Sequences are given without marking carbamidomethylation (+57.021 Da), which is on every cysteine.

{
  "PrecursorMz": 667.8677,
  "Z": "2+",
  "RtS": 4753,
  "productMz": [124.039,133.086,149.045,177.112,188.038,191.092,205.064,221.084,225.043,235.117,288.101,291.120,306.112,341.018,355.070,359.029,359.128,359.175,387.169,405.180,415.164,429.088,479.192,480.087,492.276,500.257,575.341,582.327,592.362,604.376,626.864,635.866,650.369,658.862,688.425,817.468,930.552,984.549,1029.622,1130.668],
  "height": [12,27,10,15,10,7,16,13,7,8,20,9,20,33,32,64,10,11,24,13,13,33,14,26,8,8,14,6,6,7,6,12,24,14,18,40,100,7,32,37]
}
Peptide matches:
- GM(ox)TVIELSELVK, very strong
Molecular formula: C58H103N13O20S | Error: +3.4 ppm | Explained intensity: 47% | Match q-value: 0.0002 | Protein match: Large ribosomal subunit protein bL12 (rplL, Q3ZXY0) | Taxon: Dehalococcoides mccartyi | Precursor neutral mass: 1333.721 Da | Order taken from the database: G1-M2, S8-K12
Ions assigned: 575.34 is y_5, 688.43 is y_6 +L, 817.47 is y_7 +E, 930.55 is y_8 +I, 1029.62 is y_9 +V, 1130.67 is y_10 +T, 205.06 is b_2 +GM(ox), 306.11 is b_3 +T, 405.18 is b_4 +V, 288.10 is b_3-H2O, 387.17 is b_4-H2O, 500.26 is b_5-H2O, 635.87 is precursor-CH4SO^2, 658.86 is precursor-H2O^2

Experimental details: Sample: Dehalococcoides mccartyi CBDB1. Urea lysis with freeze/thaw and sonication, DTT/IAA, trypsin digestion, C18 desalting; acetyl-lysine peptides enriched with PTMScan antibody beads; nanoLC C18 100 min gradient, Orbitrap Fusion or Q Exactive HF, HCD data-dependent acquisition. Experimental condition: strain: CBDB1; material: cells; medium: carbonate-buffered synthetic medium with acetate, hydrogen and 1,2,3-trichlorobenzene. Proteins were proteolysed with trypsin.